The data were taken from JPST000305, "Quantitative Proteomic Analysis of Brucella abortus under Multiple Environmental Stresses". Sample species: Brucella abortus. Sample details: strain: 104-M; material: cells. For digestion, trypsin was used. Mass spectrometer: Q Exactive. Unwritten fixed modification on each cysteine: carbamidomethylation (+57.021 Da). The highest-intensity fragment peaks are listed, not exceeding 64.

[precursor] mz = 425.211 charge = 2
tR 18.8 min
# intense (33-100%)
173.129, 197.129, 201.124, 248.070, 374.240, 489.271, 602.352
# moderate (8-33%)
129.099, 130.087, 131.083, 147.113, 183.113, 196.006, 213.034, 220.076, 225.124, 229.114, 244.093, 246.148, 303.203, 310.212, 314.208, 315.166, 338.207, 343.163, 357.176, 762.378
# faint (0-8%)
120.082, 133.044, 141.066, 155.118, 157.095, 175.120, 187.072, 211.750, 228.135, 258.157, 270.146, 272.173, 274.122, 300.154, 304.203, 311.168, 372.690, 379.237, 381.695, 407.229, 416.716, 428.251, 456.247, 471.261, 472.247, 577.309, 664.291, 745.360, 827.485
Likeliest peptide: SCIDAGVK
How sure: secure
Competing matches: none in contention
Chemical formula: C34H60N10O13S | Calculated mass: 848.4062 Da | Explained intensity: 48% | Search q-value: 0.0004 | Protein match: Phosphate ABC transporter, phosphate-binding protein (BruAb1_2113, Q57AC5) | Protein positions: 96-103 | Species: Brucella abortus | Precursor neutral mass: 848.407 Da | Residues whose order the peaks leave open: G6-V7
Labelled peaks:
mz,ion
147.113,y1 +K
303.203,y3 +GV
374.240,y4 +A
489.271,y5 +D
602.352,y6 +I
762.378,y7 +C
381.695,y7^2
248.070,b2 +SC
130.087,y1-17
471.261,y5-18
745.360,y7-17
372.690,y7-18^2
220.076,a2
187.072,internal-DA
228.135,internal-AGV
244.093,internal-DAG
274.122,internal-CI
300.154,internal-IDA
343.163,internal-DAGV
357.176,internal-IDAG
133.044,Imm-C(cam)